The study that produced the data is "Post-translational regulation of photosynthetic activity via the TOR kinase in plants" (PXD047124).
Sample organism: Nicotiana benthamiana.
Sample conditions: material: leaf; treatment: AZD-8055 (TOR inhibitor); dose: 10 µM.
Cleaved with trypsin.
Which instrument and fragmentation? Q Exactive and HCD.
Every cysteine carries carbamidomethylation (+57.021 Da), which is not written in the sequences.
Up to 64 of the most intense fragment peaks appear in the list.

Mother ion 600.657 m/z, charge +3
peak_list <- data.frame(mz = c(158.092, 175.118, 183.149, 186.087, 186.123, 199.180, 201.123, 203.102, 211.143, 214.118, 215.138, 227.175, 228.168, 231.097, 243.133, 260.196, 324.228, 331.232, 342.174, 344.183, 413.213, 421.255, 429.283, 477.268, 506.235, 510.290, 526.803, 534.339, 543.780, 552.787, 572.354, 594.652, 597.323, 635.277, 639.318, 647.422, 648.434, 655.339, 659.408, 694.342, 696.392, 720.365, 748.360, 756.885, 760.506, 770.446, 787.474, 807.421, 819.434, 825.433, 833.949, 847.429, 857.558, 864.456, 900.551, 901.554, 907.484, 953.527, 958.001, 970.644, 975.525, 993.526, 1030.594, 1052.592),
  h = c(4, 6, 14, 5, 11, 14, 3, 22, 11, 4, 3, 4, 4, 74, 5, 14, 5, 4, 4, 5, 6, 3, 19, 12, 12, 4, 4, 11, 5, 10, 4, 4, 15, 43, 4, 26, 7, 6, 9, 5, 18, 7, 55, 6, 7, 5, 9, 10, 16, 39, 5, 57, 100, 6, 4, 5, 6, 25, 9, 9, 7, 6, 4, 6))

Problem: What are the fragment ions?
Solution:
260.196: y2
477.268: y8++
506.235: b4
510.290: y4
526.803: y9++
543.780: b9-H2O++
552.787: b9++
594.652: precursor-H2O+++
597.323: y5
635.277: b5
696.392: y6
720.365: a6
748.360: b6
807.421: y7-H2O
819.434: a7
825.433: y7
847.429: b7
953.527: y8
975.525: b8
1052.592: y9

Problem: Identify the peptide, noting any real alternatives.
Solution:
- ARYDEIVKEVSSYLK (99%)
Likely also present: NVQALEIELQSQLALK/3 at m/z 599.68, with b2 214.118, y3 331.232, b3 342.174, b4 413.213, b6 655.339, y6 659.408, y8 900.551